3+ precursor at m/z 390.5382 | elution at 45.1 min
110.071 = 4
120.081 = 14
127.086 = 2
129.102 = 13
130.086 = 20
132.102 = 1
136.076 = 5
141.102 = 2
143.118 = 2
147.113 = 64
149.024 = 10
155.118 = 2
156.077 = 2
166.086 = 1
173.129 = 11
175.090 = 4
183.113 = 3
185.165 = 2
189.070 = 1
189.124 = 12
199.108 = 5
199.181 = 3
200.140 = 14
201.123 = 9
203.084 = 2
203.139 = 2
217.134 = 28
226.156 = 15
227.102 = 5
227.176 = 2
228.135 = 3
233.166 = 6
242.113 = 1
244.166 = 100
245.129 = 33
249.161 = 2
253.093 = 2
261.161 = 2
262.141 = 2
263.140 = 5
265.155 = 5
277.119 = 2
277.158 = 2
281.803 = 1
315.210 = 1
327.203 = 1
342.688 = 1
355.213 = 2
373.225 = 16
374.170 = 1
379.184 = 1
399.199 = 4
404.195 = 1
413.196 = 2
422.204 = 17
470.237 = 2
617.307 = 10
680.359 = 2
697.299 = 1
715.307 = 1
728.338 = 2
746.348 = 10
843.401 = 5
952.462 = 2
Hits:
- NLVPEFAHDK (high, 99%)
Modifications: none | Explained intensity: 38% | Specificity: one end was not made by the enzyme | Residues the ladder does not order: N1-L2
Explained peaks:
- 147.113: y1
- 130.086: y1-NH3
- 422.204: y7(2+)
- 200.140: a2
- 120.081: imm(F)
- 129.102: y1-H2O
- 617.307: y5
- 746.348: y6
- 843.401: y7
- 110.071: imm(H)
- 399.199: y3
- 228.135: b2
- 413.196: y7-H2O(2+)
- 470.237: y4
- 262.141: y2
- 728.338: y6-H2O
- 281.803: y7(3+)
- 697.299: int. PEFAHD
- 327.203: b3
- 374.170: int. PEF

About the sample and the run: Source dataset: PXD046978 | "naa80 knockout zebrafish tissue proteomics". The sample under study is from Danio rerio. Sample details: material: gut; genotype: wild type. Proteins were proteolysed with trypsin. The peptide ions were fragmented by HCD; the mass spectrometer was Orbitrap Exploris 480.